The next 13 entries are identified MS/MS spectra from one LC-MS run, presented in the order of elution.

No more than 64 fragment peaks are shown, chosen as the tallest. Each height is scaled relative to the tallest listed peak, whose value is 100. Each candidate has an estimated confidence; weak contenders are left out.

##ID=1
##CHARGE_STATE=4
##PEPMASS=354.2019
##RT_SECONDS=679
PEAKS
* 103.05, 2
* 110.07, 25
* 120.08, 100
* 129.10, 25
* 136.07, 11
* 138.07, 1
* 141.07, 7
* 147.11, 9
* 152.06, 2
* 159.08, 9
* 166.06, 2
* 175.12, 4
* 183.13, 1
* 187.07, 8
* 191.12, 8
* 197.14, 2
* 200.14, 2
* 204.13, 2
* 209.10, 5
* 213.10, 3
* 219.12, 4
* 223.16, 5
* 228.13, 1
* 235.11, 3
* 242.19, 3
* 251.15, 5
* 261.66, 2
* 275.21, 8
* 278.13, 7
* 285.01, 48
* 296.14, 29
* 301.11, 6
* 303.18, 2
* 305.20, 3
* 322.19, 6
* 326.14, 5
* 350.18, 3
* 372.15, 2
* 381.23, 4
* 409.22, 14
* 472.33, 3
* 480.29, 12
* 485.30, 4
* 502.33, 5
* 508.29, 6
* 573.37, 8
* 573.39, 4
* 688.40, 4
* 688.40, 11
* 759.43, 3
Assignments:
mz,ion
110.07,imm(H)
120.08,imm(F)
129.10,y1-18
141.07,b2-18
147.11,y1
159.08,b2
187.07,int. AD
200.14,int. NI-28
209.10,int. AH
223.16,int. HL-28
228.13,int. NI
242.19,int. IK
251.15,int. HL
275.21,y2
278.13,b3-18
296.14,b3
301.11,int. DAN
322.19,int. AHL
381.23,a4
409.22,b4
480.29,a5
502.33,y4
508.29,b5
573.37,y5
688.40,y6
759.43,y7
Match: SAHLVFADANIKK
ID confidence: 99%

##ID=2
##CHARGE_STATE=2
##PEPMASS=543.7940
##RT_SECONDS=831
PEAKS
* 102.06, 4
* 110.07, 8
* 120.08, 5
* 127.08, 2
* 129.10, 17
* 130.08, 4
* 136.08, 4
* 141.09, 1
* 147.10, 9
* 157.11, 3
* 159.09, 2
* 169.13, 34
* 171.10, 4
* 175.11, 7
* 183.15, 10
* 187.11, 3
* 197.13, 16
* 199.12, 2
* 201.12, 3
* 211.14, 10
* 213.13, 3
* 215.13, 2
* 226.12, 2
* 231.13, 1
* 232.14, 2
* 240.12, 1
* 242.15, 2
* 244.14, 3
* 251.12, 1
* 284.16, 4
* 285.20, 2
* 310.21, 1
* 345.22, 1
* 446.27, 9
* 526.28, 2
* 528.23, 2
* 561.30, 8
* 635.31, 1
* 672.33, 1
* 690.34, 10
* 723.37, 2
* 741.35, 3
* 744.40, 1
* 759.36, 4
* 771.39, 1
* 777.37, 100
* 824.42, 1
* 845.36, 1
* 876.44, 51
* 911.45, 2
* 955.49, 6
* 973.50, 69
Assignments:
mz,ion
102.06,imm(E)
157.11,y1-18
169.13,int. PV-28
197.13,int. PV
211.14,b2
232.14,y2
284.16,int. PVS
310.21,b3
345.22,y3
446.27,y4
528.23,int. PVSED
561.30,y5
672.33,y6-18
690.34,y6
759.36,y7-18
777.37,y7
876.44,y8
955.49,y9-18
973.50,y9
Match: IPVSEDTLGR
ID confidence: 99%

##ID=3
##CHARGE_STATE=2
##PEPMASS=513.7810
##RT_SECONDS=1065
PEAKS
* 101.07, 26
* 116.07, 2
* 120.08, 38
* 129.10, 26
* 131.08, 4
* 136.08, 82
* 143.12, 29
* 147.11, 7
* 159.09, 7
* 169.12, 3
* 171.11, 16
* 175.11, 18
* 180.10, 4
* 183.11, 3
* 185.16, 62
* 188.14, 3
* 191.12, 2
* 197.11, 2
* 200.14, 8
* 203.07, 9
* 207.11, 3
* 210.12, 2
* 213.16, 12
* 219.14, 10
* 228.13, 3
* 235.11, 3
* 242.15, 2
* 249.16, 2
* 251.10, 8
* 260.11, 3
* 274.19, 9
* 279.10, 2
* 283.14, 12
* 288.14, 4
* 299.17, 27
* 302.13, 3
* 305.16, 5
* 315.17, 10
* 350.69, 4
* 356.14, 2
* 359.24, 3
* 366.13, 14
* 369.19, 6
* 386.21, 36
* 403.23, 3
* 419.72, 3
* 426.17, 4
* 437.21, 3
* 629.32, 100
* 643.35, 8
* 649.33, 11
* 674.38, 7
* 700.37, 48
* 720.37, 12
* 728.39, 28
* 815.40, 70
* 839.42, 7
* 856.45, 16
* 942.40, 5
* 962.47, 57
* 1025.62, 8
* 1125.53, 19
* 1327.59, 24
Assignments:
mz,ion
101.07,imm(Q)
143.12,a2
171.11,b2
274.19,y2
299.17,b3
315.17,y5^2
356.14,int. PEE
403.23,y3
419.72,y7-18^2
629.32,y5
728.39,y6
839.42,y7-17
856.45,y7
Match: GLQVPEEVR
ID confidence: 95%

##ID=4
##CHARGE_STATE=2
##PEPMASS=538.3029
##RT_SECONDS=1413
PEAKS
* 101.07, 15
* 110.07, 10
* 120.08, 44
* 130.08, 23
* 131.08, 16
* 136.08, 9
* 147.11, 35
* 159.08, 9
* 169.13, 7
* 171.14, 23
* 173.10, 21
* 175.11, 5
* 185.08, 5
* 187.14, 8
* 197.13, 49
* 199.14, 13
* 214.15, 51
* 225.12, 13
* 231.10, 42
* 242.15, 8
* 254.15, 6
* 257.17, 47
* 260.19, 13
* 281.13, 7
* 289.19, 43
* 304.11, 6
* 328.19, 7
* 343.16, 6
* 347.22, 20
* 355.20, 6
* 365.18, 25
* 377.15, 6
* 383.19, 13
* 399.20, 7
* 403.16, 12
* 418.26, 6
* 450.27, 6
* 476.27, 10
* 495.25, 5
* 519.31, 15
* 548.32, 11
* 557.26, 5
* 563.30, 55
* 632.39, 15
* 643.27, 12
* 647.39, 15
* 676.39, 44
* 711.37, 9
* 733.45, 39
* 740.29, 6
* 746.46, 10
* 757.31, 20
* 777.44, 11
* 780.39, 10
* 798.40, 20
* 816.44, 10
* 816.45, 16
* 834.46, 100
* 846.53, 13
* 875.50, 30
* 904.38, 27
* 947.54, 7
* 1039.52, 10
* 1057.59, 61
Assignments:
mz,ion
130.08,y1-17
147.11,y1
343.16,b3
418.26,y4
519.31,y5
632.39,y6
733.45,y7
798.40,b8-18
846.53,y8
Match: NDITLTGTLK
ID confidence: 90%

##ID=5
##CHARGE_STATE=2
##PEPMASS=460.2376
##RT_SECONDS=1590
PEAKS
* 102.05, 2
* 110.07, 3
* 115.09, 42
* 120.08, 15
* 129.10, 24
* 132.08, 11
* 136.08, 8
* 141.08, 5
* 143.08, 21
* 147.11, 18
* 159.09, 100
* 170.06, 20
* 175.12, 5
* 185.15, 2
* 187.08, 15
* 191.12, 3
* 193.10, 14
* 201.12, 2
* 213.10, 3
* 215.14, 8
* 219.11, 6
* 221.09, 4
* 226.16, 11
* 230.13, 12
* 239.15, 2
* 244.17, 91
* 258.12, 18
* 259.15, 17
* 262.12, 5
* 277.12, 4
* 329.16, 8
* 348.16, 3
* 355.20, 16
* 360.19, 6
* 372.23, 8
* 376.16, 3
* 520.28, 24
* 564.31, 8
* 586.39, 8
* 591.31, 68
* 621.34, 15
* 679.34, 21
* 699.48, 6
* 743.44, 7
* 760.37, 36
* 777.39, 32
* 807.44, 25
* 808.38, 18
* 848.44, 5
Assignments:
mz,ion
102.05,imm(E)
115.09,a2
120.08,imm(F)
129.10,y1-18
143.08,b2
147.11,y1
159.09,imm(W)
191.12,int. AF-28
219.11,int. AF
226.16,y2-18
230.13,int. AW-28
244.17,y2
258.12,int. AW
277.12,int. FE
329.16,b3
348.16,int. AFE
355.20,y3-18
520.28,y4
591.31,y5
760.37,y6-17
777.39,y6
848.44,y7
Match: AAWAFEPK
ID confidence: 99%

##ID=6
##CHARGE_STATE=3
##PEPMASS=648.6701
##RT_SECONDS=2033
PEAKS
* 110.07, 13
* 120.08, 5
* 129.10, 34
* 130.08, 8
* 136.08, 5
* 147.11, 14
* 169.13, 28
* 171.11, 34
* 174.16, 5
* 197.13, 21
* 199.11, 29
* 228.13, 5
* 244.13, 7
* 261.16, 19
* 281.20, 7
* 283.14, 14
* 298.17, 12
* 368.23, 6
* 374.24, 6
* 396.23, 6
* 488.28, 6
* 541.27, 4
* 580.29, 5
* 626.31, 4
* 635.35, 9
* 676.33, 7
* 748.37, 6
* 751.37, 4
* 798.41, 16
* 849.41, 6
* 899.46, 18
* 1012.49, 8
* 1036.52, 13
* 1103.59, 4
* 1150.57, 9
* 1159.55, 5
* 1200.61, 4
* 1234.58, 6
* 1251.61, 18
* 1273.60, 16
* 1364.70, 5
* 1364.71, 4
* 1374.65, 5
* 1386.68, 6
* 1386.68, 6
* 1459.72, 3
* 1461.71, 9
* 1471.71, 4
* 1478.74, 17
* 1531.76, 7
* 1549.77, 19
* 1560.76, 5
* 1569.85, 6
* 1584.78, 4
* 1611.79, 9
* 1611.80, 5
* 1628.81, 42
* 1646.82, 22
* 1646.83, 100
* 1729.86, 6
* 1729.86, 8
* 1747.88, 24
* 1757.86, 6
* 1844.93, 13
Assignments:
mz,ion
110.07,imm(H)
120.08,imm(F)
129.10,y1-18
136.08,imm(Y)
147.11,y1
171.11,int. PT-28
197.13,b2
199.11,int. PT
228.13,int. NI
244.13,y2-17
261.16,y2
283.14,int. PAN
374.24,y3
396.23,int. PANI
488.28,y4
626.31,y10^2
635.35,y5
798.41,y6
899.46,y7
1036.52,y8
1150.57,y9
1234.58,y10-17
1251.61,y10
1364.70,y11
1461.71,y12-17
1478.74,y12
1531.76,y13-18
1549.77,y13
1628.81,y14-18
1646.83,y14
1729.86,y15-18
1747.88,y15
1844.93,y16
Match: VPTPANITNHTYFNLNK
ID confidence: 99%

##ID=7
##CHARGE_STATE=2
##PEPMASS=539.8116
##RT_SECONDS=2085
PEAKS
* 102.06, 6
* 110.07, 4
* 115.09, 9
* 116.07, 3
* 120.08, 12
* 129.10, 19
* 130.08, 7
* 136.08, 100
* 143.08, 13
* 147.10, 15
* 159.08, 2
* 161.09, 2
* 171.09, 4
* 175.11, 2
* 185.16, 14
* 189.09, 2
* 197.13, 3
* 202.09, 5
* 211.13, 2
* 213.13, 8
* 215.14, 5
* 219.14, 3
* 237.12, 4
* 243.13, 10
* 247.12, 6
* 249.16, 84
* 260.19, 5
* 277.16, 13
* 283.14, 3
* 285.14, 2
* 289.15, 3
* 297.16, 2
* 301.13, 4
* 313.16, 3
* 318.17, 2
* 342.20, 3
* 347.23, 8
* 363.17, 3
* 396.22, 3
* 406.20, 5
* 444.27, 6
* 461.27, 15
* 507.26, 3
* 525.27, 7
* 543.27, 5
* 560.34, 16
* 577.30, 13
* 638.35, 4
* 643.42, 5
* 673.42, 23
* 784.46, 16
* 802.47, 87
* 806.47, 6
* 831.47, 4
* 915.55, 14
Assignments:
mz,ion
102.06,imm(E)
136.08,imm(Y)
215.14,int. IE-28
243.13,int. IE
249.16,a2
277.16,b2
342.20,int. ELV
347.23,y3
406.20,b3
461.27,y4
560.34,y5
673.42,y6
784.46,y7-18
802.47,y7
915.55,y8
Match: YIELVNSIK
ID confidence: 99%

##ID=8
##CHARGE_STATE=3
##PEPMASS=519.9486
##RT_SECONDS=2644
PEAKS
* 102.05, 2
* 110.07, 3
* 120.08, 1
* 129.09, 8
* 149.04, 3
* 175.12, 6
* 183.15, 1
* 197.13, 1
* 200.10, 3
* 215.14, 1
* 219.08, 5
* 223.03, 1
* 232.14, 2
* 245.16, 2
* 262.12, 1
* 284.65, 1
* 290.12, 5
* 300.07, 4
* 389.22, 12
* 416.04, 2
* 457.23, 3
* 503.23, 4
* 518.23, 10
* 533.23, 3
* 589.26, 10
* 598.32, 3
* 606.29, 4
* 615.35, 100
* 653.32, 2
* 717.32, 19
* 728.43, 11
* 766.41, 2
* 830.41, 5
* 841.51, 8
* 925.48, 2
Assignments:
mz,ion
175.12,y1
197.13,int. TL-18
200.10,int. AQ
215.14,int. TL
219.08,b2
262.12,a3
290.12,b3
589.26,b6
598.32,y5-17
615.35,y5
653.32,b7-64
717.32,b7
728.43,y6
766.41,b8-64
830.41,b8
841.51,y7
925.48,b9-18
Match: M(ox)AAVEAQLLPETLR
ID confidence: 99%

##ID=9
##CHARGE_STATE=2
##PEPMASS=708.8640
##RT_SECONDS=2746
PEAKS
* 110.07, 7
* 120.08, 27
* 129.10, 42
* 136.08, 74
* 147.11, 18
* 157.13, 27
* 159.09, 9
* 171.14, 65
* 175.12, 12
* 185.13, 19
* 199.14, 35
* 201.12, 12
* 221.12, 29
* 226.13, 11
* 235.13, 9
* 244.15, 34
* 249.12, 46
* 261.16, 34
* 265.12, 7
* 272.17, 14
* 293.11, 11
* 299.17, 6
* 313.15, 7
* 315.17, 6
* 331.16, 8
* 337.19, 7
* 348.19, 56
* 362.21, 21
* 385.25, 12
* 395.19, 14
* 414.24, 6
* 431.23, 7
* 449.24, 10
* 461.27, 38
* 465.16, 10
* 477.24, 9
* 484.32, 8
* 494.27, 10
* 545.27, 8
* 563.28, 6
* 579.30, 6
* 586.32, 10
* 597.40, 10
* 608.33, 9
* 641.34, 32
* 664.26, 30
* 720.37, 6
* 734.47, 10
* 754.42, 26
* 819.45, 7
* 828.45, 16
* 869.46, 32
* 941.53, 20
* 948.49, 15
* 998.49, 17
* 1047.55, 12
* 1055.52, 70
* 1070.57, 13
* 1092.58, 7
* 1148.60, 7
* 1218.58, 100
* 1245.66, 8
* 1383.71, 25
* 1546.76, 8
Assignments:
mz,ion
120.08,imm(F)
136.08,imm(Y)
175.12,y1
362.21,b3
465.16,int. YGED
494.27,y4
641.34,y5
754.42,y6
869.46,y7
998.49,y8
1055.52,y9
1218.58,y10
Match: VVYGEDIFVGYR
ID confidence: 99%

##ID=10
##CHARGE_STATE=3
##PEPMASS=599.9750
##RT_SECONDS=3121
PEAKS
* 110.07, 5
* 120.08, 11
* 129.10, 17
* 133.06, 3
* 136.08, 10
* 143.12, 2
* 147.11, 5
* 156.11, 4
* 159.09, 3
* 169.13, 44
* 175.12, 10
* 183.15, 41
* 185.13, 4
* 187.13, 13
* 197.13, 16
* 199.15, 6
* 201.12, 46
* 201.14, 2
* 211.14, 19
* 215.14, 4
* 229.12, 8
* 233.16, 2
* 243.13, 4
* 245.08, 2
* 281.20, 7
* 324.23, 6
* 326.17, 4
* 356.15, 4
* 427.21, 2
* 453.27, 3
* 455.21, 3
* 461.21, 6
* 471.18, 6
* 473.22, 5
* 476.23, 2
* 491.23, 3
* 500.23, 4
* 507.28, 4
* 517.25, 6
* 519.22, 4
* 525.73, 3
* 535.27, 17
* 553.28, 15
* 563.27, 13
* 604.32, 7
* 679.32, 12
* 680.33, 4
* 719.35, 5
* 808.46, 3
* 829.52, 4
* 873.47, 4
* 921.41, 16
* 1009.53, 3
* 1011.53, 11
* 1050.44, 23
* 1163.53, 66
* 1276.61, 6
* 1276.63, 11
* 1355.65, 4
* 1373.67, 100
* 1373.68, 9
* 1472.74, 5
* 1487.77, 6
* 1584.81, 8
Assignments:
mz,ion
159.09,imm(W)
175.12,y1
197.13,int. PV
201.12,a2
211.14,int. LP
215.14,int. LE-28
229.12,b2
243.13,int. LE
326.17,b3
453.27,int. PILE
461.21,y7^2
476.23,y3
525.73,y8^2
604.32,y4
719.35,y5
921.41,y7
1050.44,y8
1163.53,y9
1276.61,y10
1355.65,y11-18
1373.67,y11
1472.74,y12
Match: DLPVPILESDDKWDR
ID confidence: 99%

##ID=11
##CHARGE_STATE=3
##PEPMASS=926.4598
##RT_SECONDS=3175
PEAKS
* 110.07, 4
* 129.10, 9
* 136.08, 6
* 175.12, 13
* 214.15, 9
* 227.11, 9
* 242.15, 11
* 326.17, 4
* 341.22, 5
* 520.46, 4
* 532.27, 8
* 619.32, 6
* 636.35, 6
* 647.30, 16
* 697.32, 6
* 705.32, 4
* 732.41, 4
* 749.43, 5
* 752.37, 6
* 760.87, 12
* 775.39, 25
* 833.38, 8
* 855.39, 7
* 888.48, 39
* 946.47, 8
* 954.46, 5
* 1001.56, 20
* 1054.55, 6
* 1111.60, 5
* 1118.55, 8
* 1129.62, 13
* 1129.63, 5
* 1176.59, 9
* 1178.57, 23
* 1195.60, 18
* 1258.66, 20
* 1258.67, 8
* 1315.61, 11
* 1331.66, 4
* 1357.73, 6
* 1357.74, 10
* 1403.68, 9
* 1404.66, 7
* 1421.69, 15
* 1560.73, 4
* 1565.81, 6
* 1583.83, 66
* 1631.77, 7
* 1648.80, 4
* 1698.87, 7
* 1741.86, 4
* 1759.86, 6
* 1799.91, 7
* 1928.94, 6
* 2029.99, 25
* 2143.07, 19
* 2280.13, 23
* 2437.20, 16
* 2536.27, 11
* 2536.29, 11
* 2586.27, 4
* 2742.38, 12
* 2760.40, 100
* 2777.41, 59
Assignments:
mz,ion
110.07,imm(H)
136.08,imm(Y)
705.32,y6
752.37,b13^2
833.38,y7
946.47,y8
1054.55,y10-64
1118.55,y10
1315.61,b11-18
1331.66,y13
1560.73,b14
Match: YPWLSHGDLYTLGGVTAIQEM(ox)QGPK
ID confidence: 90%

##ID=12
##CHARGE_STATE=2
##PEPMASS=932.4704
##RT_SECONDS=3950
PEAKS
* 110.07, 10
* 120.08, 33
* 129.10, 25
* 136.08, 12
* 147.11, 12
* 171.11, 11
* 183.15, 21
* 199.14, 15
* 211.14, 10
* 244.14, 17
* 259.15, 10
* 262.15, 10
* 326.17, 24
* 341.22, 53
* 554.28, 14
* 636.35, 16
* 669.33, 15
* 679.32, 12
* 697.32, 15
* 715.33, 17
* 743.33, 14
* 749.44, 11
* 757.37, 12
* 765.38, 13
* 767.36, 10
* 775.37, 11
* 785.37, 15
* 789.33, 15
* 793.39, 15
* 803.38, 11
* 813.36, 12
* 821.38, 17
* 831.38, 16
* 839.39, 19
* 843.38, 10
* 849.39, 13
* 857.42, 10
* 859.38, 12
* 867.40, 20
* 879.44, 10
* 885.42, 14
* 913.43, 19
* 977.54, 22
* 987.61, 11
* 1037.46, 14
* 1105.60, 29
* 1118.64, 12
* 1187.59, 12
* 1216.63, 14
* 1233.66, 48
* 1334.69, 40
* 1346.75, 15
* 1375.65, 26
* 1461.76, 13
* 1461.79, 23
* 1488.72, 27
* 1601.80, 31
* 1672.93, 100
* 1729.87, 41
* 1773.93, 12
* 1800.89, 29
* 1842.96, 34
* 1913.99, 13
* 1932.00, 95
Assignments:
mz,ion
120.08,imm(F)
244.14,y2-18
262.15,y2
636.35,y5
749.44,y6
977.54,y8
1105.60,y9
1216.63,y10-17
1233.66,y10
1334.69,y11
Match: GWTNATQQDLLNFISR
ID confidence: 90%

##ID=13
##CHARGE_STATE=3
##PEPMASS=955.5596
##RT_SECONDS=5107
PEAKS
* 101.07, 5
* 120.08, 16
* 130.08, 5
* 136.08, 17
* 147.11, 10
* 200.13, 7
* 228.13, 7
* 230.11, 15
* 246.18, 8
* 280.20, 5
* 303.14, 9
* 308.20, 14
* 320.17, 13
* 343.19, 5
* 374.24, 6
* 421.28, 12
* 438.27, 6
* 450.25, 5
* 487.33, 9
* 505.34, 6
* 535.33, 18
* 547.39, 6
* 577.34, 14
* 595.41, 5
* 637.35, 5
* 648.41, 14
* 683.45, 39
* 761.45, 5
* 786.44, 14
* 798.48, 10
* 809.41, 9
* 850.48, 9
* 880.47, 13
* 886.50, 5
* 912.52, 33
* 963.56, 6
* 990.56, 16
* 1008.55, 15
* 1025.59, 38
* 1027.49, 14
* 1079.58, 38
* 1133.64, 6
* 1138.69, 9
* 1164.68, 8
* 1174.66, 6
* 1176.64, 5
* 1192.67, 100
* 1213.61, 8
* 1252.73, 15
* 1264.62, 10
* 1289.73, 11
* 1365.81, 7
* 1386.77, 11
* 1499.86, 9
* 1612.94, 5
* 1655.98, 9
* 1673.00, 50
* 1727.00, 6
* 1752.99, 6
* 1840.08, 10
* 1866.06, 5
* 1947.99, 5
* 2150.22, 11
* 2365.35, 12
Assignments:
mz,ion
147.11,y1
230.11,b2
246.18,y2
308.20,int. LPP
374.24,y3
438.27,int. PILN
450.25,int. HQAL
487.33,y4
535.33,int. PPILN
648.41,int. PPILNL
683.45,y6
798.48,y7
912.52,y8
1008.55,b9
1025.59,y9
1079.58,b10
1138.69,y10
1164.68,a11
1174.66,b11-18
1192.67,b11
1252.73,y11
1289.73,b12
1365.81,y12
1386.77,b13
1499.86,b14
1612.94,b15
1655.98,y15-17
1673.00,y15
1727.00,b16
1840.08,b17
Match: TQLTSLVHQALPPILNLINDPVLQVK
ID confidence: 99%

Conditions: Peptides were generated by digestion with trypsin.